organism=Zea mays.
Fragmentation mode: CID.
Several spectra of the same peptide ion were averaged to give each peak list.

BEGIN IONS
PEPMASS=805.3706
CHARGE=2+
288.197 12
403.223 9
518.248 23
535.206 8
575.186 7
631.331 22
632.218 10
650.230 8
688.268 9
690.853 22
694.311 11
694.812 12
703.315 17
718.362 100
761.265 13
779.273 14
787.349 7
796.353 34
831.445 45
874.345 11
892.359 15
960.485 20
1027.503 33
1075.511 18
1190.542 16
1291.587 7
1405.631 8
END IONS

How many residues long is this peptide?
Its length is 15 residues.

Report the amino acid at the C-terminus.
Arginine [R].

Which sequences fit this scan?
GFGGTDDEISLDDIR
Confidence: high
Alternative assignments: n/a

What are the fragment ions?
ion	m/z
y2+	288.20
y3+	403.22
y4+	518.25
b6+	535.21
y5+	631.33
b7-H2O+	632.22
b7+	650.23
y13-H2O++	694.31
y13-H2O++ isotope	694.81
y13++	703.32
y6+	718.36
b8-H2O+	761.27
b8+	779.27
precursor-H2O++	796.35
y7+	831.45
b9-H2O+	874.35
b9+	892.36
y8+	960.49
y9+	1075.51
y10+	1190.54
y11+	1291.59
y13+	1405.63